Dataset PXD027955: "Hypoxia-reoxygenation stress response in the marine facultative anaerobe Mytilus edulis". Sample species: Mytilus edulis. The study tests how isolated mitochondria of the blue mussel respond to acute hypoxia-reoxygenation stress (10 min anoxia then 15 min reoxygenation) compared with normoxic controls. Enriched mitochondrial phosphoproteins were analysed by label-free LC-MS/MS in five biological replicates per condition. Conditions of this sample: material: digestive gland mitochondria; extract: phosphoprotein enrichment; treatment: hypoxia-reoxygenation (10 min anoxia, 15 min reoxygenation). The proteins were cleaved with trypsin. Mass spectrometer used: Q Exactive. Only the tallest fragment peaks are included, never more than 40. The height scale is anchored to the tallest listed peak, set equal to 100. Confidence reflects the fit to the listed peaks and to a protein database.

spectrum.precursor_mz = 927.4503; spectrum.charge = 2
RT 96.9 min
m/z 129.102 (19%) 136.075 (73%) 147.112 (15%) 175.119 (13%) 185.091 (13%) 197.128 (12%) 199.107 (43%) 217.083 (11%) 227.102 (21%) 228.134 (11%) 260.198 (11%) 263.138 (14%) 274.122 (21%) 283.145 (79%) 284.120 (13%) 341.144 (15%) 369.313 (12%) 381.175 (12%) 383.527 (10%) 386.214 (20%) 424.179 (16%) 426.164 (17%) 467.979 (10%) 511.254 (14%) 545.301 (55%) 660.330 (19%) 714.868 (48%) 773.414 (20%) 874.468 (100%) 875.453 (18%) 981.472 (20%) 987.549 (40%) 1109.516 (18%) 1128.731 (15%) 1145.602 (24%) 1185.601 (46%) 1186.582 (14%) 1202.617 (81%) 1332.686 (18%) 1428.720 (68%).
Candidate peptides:
  FYDPEGGTITLDGNNLK, probability 99%
Calculated mass: 1852.8843 Da | Share of listed intensity explained: 74% | Cleavages seen: 10 of 16 | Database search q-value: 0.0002 | Protein: ABCB1 (MEDL_43355, A0A8S3TG91) | Position in protein: 523-539 | Measured neutral mass: 1852.886 Da | Stretches of unproven order: F1-D3, P4-E5, G7-T8, G13-N15
Peak annotations:
129.102,y1-H2O
136.075,imm Y
147.112,y1
199.107,PE-CO internal
227.102,PE internal
228.134,NL internal
260.198,y2
283.145,a2
284.120,PEG internal
341.144,PEGG internal
426.164,b3
545.301,y5
660.330,y6
714.868,y14++
773.414,y7
874.468,y8
987.549,y9
1145.602,y11
1185.601,y12-NH3
1202.617,y12
1428.720,y14